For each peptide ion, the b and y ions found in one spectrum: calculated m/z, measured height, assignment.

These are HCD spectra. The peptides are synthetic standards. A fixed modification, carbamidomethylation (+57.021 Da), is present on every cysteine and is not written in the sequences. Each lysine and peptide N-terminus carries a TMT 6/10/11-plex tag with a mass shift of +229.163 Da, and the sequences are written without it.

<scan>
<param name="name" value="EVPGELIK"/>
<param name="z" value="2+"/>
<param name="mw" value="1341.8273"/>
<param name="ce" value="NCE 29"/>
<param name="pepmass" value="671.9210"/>
<moz>359.213 376.276 458.281 492.818 602.444 741.398 854.482 885.561 967.566 984.629</moz>
<i>312 188 812 62 125 125 62 1000 125 188</i>
<assignment>"b1" "y1" "b2" "y7^2" "y3" "b5" "b6" "y6" "b7" "y7"</assignment>
</scan>

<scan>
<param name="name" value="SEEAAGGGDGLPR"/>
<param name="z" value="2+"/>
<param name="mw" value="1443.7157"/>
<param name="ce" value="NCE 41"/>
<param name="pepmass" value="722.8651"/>
<moz>175.119 272.172 317.202 385.256 442.277 446.245 500.246 557.304 575.287 614.326 646.325 671.347 717.362 728.369 774.383 799.406 831.405 870.443 888.426 999.485 1003.453 1060.474 1128.528 1173.558</moz>
<i>180 240 130 30 1000 190 20 20 300 20 280 30 190 70 80 70 50 130 40 70 220 210 40 40</i>
<assignment>"y1" "y2" "b1" "y3" "y4" "b2" "y11^2" "y5" "b3" "y6" "b4" "y7" "b5" "y8" "b6" "y9" "b7" "y10" "b8" "y11" "b9" "b10" "y12" "b11"</assignment>
</scan>

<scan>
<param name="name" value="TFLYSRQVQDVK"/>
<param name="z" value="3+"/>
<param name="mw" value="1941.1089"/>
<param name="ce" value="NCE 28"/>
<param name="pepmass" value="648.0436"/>
<moz>331.218 376.276 475.344 478.286 499.287 563.316 590.371 591.370 594.849 676.380 676.880 718.430 732.922 734.393 754.434 783.927 806.456 817.498 841.466 945.557</moz>
<i>144 267 678 67 189 56 200 189 67 133 133 189 78 1000 122 44 167 78 56 44</i>
<assignment>"b1" "y1" "y2" "b2" "b6^2" "b7^2" "y3" "b3" "y8^2" "y9^2" "b9^2" "y4" "y10^2" "b10^2" "b4" "b11^2" "y11^2" "y5" "b5" "y6"</assignment>
</scan>

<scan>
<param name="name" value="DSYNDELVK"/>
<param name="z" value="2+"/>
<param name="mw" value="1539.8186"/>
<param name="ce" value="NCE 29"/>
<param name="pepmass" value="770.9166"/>
<moz>345.197 376.276 432.229 475.344 588.428 595.292 709.335 717.471 824.362 832.498 946.541 953.405 1066.489 1109.604 1165.557 1196.636</moz>
<i>410 800 160 290 230 170 140 880 1000 100 150 280 340 110 520 300</i>
<assignment>"b1" "y1" "b2" "y2" "y3" "b3" "b4" "y4" "b5" "y5" "y6" "b6" "b7" "y7" "b8" "y8"</assignment>
</scan>

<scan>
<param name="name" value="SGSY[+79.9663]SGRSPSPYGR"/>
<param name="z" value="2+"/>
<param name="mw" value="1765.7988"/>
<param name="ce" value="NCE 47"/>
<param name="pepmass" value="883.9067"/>
<moz>175.119 232.140 317.202 374.224 395.204 461.256 492.257 579.289 676.341 704.285 763.373 791.317 848.339 1372.610</moz>
<i>1000 330 500 340 110 490 860 150 760 120 520 100 170 90</i>
<assignment>"y1" "y2" "b1" "b2" "y3" "b3" "y4" "y5" "y6" "b4" "y7" "b5" "b6" "b11"</assignment>
</scan>

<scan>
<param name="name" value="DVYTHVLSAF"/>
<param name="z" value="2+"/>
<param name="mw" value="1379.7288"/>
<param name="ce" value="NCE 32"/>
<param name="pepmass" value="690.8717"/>
<moz>166.086 237.123 324.155 345.197 423.221 444.266 472.756 529.298 572.814 607.329 608.332 673.367 708.377 845.435 944.504 1057.588</moz>
<i>40 30 10 10 1000 10 540 200 130 70 60 10 420 210 60 10</i>
<assignment>"y1" "y2" "y3" "b1" "b5^2" "b2" "b6^2" "b7^2" "b8^2" "b3" "b9^2" "y6" "b4" "b5" "b6" "b7"</assignment>
</scan>

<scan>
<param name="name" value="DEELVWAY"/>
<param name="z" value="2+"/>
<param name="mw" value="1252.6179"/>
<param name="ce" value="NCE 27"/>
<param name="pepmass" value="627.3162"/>
<moz>182.081 253.118 439.198 603.282 716.366 815.435 1001.514 1072.551</moz>
<i>80 120 60 60 290 1000 250 80</i>
<assignment>"y1" "y2" "y3" "b3" "b4" "b5" "b6" "b7"</assignment>
</scan>